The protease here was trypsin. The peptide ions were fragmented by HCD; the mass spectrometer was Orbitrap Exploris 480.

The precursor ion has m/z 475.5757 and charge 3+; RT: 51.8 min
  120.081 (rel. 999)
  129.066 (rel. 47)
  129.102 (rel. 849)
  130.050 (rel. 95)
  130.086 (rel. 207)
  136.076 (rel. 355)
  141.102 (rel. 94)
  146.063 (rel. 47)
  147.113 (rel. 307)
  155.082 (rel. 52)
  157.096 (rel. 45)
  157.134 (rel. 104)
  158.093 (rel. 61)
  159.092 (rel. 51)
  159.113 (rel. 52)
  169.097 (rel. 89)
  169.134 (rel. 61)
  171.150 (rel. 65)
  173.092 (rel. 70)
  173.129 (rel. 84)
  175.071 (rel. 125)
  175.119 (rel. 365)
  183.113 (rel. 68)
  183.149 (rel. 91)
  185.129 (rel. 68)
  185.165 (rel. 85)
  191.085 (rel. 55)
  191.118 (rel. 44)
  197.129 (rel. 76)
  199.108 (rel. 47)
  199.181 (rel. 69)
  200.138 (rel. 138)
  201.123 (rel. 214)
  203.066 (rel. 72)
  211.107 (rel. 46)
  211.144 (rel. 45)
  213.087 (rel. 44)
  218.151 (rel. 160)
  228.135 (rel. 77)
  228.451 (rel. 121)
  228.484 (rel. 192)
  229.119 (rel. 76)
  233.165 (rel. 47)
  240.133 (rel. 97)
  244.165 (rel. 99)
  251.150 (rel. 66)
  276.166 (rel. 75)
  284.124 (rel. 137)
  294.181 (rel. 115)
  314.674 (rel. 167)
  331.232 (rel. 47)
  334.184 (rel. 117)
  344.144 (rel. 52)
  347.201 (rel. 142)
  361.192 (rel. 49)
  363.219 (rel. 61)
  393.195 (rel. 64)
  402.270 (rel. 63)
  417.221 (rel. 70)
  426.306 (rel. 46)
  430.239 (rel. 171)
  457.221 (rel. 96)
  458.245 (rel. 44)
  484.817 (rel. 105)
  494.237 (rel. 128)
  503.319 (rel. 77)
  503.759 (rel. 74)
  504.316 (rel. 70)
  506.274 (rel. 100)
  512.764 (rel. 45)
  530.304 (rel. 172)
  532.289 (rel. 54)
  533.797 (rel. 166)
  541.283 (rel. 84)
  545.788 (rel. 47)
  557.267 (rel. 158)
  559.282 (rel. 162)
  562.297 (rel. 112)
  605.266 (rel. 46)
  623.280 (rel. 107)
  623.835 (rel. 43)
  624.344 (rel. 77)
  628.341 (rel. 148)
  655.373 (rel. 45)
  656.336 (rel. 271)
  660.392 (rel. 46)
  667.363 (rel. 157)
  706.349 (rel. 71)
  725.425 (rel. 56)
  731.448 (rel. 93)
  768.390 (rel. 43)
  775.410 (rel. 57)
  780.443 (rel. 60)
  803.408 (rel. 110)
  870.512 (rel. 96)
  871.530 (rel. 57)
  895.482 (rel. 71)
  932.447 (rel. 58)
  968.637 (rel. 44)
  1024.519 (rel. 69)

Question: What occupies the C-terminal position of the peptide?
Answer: That is arginine (R).

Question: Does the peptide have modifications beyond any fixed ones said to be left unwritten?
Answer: Modifications to report: none.

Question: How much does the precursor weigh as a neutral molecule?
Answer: Subtract 1.00728 from the m/z and multiply the result by 3: 1423.705 Da.

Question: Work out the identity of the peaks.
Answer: 175.119 (y1), 417.221 (y3), 530.304 (y4), 667.363 (y5), 334.184 (y5 2+), 780.443 (y6), 895.482 (y7), 1024.519 (y8), 512.764 (y8 2+), 562.297 (y9 2+), 203.066 (b2), 158.093 (y1-NH3), 503.759 (y8-H2O 2+), 284.124 (b3-H2O), 175.071 (a2)

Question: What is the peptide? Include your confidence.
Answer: DSVVEDLHLQNR
Assignment confidence: very high, 99%

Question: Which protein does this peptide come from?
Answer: Centrosomal protein of 290 kDa (CEP290, O15078), residues 2012 to 2023.

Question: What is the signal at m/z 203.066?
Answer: m/z 203.066, ion b2, the first 2 residues (DS), charge 1+.

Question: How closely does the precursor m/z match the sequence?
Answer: Using the theoretical m/z of 475.5758, one obtains an error of -0.2 ppm.

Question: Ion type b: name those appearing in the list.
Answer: b2.